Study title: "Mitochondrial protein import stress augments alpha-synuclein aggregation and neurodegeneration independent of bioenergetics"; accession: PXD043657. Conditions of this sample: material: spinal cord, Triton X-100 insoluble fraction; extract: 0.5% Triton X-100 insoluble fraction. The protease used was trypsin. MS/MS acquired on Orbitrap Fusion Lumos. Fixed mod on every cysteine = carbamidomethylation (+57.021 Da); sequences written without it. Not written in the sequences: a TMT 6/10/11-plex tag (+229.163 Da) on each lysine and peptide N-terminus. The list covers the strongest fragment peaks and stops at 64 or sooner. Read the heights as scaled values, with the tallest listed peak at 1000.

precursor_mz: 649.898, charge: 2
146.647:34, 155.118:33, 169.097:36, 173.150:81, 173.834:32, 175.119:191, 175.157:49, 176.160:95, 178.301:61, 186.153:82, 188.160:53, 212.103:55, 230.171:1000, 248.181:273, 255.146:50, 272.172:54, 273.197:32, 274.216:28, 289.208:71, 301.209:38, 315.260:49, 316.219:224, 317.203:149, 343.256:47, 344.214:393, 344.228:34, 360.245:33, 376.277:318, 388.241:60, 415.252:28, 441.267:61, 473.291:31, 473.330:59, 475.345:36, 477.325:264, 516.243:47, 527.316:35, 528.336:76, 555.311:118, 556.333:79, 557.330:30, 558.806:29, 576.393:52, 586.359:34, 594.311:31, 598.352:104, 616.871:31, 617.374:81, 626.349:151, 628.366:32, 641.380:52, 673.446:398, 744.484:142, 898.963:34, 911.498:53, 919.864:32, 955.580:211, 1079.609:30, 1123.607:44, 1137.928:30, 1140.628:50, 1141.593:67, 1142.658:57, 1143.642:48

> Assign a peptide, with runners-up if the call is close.
NPNAPVTK [99%]

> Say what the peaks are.
376.277 y1 | 477.325 y2 | 576.393 y3 | 673.446 y4 | 744.484 y5 | 955.580 y7 | 344.214 b1 | 441.267 b2 | 555.311 b3 | 626.349 b4 | 316.219 a1 | 527.316 a3 | 598.352 a4 | 641.380 precursor-NH3++ | 230.171 intact tag

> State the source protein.
Pleckstrin homology domain-containing family A member 6 (Plekha6, Q7TQG1), residues 55 to 62.